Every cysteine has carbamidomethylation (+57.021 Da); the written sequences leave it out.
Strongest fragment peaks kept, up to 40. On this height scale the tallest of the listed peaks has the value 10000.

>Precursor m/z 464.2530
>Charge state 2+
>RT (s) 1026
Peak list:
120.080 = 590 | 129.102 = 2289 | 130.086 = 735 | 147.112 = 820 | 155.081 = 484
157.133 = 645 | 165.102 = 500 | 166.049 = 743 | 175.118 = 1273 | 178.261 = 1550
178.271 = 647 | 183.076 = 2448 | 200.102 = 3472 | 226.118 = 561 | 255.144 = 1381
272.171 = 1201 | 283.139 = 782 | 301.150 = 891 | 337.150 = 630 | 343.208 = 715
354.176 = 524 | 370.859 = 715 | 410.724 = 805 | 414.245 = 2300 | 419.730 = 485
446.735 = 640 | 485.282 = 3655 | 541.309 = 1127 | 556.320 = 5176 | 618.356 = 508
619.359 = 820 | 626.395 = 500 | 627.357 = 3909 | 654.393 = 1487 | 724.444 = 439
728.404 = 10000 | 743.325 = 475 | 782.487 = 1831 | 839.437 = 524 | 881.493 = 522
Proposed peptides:
1. GVGSAAAAAPR (99%)
Mods: none | Precursor error: -2.1 ppm | Share of listed intensity explained: 41% | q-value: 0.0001 | Order not fixed by the main ion series: G1-S4
Matched peaks:
y1 +R 175.118
y2 +P 272.171
y3 +A 343.208
y4 +A 414.245
y5 +A 485.282
y6 +A 556.320
y7 +A 627.357
b4 301.150
y2-NH3 255.144
b4-H2O 283.139
b5-H2O 354.176
a2 129.102

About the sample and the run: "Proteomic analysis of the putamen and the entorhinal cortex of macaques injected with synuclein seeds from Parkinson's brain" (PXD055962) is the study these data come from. Peptides were produced with trypsin as the protease. The instrument in this experiment was Orbitrap Fusion Lumos; ions were fragmented by HCD.